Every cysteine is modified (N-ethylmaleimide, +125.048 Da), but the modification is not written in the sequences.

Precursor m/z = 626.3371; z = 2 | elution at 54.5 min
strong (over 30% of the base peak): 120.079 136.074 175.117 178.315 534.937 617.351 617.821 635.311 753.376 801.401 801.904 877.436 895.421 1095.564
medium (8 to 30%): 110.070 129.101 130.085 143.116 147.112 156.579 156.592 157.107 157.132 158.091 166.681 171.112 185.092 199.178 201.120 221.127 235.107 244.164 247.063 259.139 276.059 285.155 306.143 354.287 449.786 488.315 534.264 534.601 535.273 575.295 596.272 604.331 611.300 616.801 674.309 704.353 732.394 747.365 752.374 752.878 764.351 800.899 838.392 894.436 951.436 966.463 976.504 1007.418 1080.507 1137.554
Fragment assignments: {"136.07": "imm. Y", "157.11": "y1-H2O", "158.09": "y1-NH3", "175.12": "y1", "259.14": "y2-NH3", "488.32": "y4", "617.35": "y5", "617.82": "p-NH3 2+", "635.31": "b5", "732.39": "y6", "764.35": "b6", "877.44": "b7", "976.50": "b8", "1095.56": "y9"}
Best hit: RSYLDELVTR (confidence 99%)
Mods: none
Formula: C54H90N16O18
Monoisotopic mass: 1250.6619 Da
Mass error: -1.8 ppm
Explained intensity: 35%
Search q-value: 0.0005
Observed mass: 1250.660 Da

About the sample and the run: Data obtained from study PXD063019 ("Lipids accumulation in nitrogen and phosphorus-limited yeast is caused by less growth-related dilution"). Species listed for the study: Yarrowia lipolytica and Rhodotorula toruloides. Recorded for this sample: strain: IFO0880; material: cells; method: label-free data-dependent acquisition, Orbitrap Fusion Lumos. The digesting enzyme was trypsin. Fragmentation = HCD.